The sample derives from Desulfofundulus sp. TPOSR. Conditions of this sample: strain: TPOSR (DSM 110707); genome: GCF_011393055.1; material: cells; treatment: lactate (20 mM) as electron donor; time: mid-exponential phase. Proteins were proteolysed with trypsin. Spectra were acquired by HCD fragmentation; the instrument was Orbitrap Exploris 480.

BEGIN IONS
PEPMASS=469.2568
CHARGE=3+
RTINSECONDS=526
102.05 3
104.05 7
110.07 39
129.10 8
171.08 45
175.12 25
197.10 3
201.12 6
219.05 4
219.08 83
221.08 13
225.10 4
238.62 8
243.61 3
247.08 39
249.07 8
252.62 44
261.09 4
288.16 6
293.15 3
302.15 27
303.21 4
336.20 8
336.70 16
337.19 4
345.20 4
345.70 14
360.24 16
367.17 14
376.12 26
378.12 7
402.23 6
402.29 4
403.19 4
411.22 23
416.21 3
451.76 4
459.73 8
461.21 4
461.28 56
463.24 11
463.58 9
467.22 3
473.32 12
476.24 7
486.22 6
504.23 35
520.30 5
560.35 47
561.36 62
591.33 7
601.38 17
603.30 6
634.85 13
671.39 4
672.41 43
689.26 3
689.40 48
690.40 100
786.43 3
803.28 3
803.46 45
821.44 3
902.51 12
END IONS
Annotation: {"immonium M": 104.05, "immonium H": 110.07, "y1": 175.12, "a2": 197.10, "b2": 225.10, "b5-H2O 2+": 243.61, "b5 2+": 252.62, "b6-H2O 2+": 293.15, "b6 2+": 302.15, "y2": 303.21, "b4": 367.17, "y7 2+": 402.23, "y3": 402.29, "b8 2+": 403.19, "y8 2+": 451.76, "precursor-H2O 3+": 463.24, "precursor-NH3 3+": 463.58, "b9 2+": 467.22, "y4": 473.32, "a5": 476.24, "b5-H2O": 486.22, "b5": 504.23, "y9 2+": 520.30, "y11 2+": 591.33, "y5": 601.38, "b6": 603.30, "y12 2+": 634.85, "y6": 672.41, "y7-NH3": 786.43, "y7": 803.46, "y8": 902.51}
Assignment: HSAAHVMAQAVKR (confidence 0.99)
Theoretical neutral mass: 1404.7408 Da
Intensity explained: 38%
From protein: Threonine--tRNA ligase (thrS, A0A1M6F7E6)
Observed mass: 1404.749 Da